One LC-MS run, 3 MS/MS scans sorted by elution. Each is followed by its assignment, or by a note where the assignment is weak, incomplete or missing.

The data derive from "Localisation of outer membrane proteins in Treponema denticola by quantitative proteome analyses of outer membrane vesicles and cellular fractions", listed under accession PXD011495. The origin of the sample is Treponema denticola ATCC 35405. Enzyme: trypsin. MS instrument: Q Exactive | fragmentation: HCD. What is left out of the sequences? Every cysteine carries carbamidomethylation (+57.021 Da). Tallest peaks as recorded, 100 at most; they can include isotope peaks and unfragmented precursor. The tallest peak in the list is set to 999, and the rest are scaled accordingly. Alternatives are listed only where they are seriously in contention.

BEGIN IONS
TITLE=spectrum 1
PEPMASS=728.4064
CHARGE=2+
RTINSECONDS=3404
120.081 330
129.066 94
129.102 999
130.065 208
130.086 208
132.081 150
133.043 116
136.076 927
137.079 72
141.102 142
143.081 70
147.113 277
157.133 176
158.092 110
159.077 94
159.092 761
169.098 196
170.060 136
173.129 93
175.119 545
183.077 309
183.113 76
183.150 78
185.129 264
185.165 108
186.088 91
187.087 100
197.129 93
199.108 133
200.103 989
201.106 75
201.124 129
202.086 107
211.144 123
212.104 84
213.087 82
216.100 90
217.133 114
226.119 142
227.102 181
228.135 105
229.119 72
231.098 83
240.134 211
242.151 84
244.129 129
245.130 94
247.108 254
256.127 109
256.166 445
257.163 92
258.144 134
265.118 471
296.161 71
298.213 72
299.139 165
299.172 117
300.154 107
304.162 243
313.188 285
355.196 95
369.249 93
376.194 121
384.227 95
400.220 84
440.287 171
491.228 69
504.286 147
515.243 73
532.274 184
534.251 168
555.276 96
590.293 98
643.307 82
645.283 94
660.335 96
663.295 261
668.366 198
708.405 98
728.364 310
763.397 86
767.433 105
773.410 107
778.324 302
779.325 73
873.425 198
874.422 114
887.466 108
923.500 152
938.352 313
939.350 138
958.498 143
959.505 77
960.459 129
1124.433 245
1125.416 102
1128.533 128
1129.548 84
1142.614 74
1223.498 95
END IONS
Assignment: AAILVGSAGPNPM[Oxidation]LK with an M+1 precursor, moderate, 65%
Identified fragments: 129.102 y1-H2O, 256.166 b3, 147.113 y1, 130.086 y1-NH3, 440.287 y4-CH4SO, 923.500 y10-CH4SO, 504.286 y4, 708.405 y7-CH4SO, 369.249 b4, 143.081 b2

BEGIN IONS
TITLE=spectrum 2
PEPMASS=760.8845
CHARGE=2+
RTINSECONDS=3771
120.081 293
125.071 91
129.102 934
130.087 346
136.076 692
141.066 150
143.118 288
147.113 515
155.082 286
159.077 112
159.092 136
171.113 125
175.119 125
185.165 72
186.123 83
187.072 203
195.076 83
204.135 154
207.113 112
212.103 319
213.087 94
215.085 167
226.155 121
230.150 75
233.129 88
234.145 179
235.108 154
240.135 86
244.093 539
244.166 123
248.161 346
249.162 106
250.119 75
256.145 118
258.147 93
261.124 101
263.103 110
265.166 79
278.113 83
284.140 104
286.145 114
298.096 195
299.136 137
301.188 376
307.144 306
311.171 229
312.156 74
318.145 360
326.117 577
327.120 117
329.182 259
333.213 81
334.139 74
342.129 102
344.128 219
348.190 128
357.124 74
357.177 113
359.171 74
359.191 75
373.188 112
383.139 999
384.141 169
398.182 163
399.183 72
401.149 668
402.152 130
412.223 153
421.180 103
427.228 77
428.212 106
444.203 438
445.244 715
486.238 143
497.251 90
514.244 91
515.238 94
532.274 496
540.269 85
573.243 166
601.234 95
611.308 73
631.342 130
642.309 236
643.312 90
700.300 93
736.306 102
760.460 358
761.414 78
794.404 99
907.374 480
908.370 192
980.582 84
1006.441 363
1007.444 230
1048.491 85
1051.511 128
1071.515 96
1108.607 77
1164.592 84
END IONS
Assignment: ADGLLE[Methyl]NYVSPNSK, strong, 90%
Monoisotopic mass: 1519.7518 Da | Matched intensity: 30% | Bond coverage: 11 of 13 | Stretches of unproven order: A1-D2, E6-N7
Identified fragments: 129.102 y1-H2O, 445.244 y4, 136.076 immonium Y, 244.093 b3, 147.113 y1, 532.274 y5, 130.087 y1-NH3, 329.182 a4, 187.072 b2, 234.145 y2, 299.136 int SPN, 631.342 y6, 348.190 y3, 1051.511 y9, 357.177 b4, 159.077 a2, 428.212 y4-NH3, 794.404 y7, 1164.592 y10, 427.228 y4-H2O

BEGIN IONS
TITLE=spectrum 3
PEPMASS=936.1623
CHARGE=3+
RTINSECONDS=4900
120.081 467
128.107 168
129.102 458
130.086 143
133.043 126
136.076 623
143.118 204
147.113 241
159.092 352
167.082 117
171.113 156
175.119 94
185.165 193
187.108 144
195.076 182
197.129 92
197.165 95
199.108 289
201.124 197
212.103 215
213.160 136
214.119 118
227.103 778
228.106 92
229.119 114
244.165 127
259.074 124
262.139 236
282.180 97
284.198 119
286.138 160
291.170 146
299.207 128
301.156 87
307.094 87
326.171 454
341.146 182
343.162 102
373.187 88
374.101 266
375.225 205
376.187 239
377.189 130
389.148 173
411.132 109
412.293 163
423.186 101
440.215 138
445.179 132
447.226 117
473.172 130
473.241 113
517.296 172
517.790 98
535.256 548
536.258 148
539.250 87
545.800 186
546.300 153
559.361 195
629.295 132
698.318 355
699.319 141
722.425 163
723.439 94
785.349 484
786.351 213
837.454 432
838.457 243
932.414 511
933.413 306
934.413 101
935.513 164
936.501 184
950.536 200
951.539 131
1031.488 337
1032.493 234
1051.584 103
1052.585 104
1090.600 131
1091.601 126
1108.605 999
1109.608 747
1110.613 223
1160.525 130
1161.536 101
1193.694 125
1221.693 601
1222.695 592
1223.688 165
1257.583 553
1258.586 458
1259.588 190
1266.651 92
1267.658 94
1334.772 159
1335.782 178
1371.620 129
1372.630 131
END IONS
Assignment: KGILFYDITGILVNPEVFSYCLDK with an M+2 precursor, very strong, 99%
Monoisotopic mass: 2803.4506 Da | Matched intensity: 83% | Bond coverage: 21 of 23 | Stretches of unproven order: K1-I3
Identified fragments: 1108.605 b10, 227.103 int PE, 1109.608 b10 iso1, 136.076 immonium Y, 1221.693 b11, 1222.695 b11 iso1, 1257.583 y10, 535.256 y4, 932.414 y7, 785.349 y6, 120.081 immonium F, 1258.586 y10 iso1, 129.102 y1-H2O, 326.171 int PEV, 837.454 b7, 698.318 y5, 1031.488 y8, 933.413 y7 iso1, 199.108 int PE-CO, 838.457 b7 iso1, 147.113 y1, 376.187 int EVF, 262.139 y2, 1032.493 y8 iso1, 1110.613 b10 iso2, 212.103 int NP, 786.351 y6 iso1, 375.225 y3, 143.118 int GI-CO, 950.536 b8, 201.124 int DI-CO, 559.361 b5, 185.165 int LV-CO, 1259.588 y10 iso2, 545.800 b10-H2O++, 341.146 y5-NH3++, 1335.782 b12 iso1, 389.148 int CLD, 1223.688 b11 iso2, 412.293 b4, 722.425 b6, 1334.772 b12, 171.113 int GI, 546.300 b10-H2O++ iso1, 536.258 y4 iso1, 130.086 y1-NH3, 699.319 y5 iso1, 440.215 int VNPE, 213.160 int LV, 629.295 y10++, 951.539 b8 iso1, 1090.600 b10-H2O, 1372.630 y11 iso1, 377.189 int EVF iso1, 1160.525 y9, 1371.620 y11, 299.207 b3, 133.043 immonium C(cam), 1091.601 b10-H2O iso1, 1193.694 a11, 284.198 int GIL, 214.119 int VN, 229.119 int DI, 473.241 int PEVF, 411.132 int SYC, 1052.585 b9 iso1, 1051.584 b9, 934.413 y7 iso2, 1161.536 y9 iso1, 282.180 b3-NH3, 228.106 int PE iso1, 539.250 int LFYD